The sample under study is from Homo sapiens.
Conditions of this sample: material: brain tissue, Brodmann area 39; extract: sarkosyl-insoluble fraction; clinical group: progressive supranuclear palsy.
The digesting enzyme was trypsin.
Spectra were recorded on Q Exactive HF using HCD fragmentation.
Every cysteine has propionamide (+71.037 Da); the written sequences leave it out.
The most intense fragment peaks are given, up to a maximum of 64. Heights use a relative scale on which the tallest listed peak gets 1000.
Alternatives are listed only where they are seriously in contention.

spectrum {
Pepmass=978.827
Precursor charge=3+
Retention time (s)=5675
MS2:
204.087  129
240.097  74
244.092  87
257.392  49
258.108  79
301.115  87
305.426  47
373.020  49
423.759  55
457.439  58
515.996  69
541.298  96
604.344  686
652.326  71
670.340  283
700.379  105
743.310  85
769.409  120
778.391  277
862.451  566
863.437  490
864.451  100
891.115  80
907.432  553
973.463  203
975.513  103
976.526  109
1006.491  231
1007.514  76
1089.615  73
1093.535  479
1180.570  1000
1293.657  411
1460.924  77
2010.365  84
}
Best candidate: VAEQLEVGM[+15.9949]VGVNEGLISSVECPFGGVK
ID confidence: 0.90
PTMs: oxidation on M9
Molecular formula: C127H208N32O43S2
Share of listed intensity explained: 66%
Protein match: Succinate-semialdehyde dehydrogenase, mitochondrial (ALDH5A1, P51649)
Residues: 481-508
Interpreted peaks: y6 at 604.34 | y7 at 778.39 | y8 at 907.43 | y9 at 1006.49 | y10 at 1093.54 | y11 at 1180.57 | y12 at 1293.66 | b5 at 541.30 | b6 at 670.34 | b7 at 769.41 | b9 at 973.46 | b6-H2O at 652.33 | internal EQ-H2O at 240.10 | internal NE at 244.09 | internal EQ at 258.11 | internal NEG at 301.12